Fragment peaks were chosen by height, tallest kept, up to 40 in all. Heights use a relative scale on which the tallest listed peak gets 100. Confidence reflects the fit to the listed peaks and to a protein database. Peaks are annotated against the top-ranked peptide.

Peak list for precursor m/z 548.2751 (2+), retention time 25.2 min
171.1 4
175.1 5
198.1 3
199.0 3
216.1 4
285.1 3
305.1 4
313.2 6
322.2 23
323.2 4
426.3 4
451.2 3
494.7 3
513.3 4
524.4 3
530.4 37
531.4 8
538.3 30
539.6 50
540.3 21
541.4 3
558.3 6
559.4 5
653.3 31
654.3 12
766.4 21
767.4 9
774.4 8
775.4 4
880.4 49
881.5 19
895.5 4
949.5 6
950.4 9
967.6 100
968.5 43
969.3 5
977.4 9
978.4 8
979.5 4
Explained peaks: 967.6 y8; 539.6 parent-H2O++; 880.4 y7; 968.5 y8 isotope; 653.3 y5; 538.3 y4; 322.2 y2; 766.4 y6; 540.3 b5-H2O; 881.5 y7 isotope; 654.3 y5 isotope; 767.4 y6 isotope; 950.4 y8-NH3; 774.4 b7; 313.2 b3-NH3; 949.5 y8-H2O; 558.3 b5; 175.1 y1; 426.3 b4-NH3; 305.1 y2-NH3; 216.1 b2; 775.4 b7 isotope; 198.1 b2-H2O; 451.2 y3
Peptide call: KSNLDSEFR
P(correct): 99%
Molecular formula: C46H74N14O17; Bonds covered: 8 of 8; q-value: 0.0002; Order not shown by the fragments: none

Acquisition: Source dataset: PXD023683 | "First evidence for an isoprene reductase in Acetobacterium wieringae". Sample details: organism: enrichment culture (Acetobacterium wieringae and Comamonas sp.); material: cells; medium: H2/bicarbonate minimal medium; treatment: no isoprene; time: 10 days. The protein sample was treated with trypsin for digestion. The fragmentation method was HCD, and the measurements were made on Orbitrap Fusion Lumos. Fragments were measured at unit resolution, so match them within 0.5 m/z.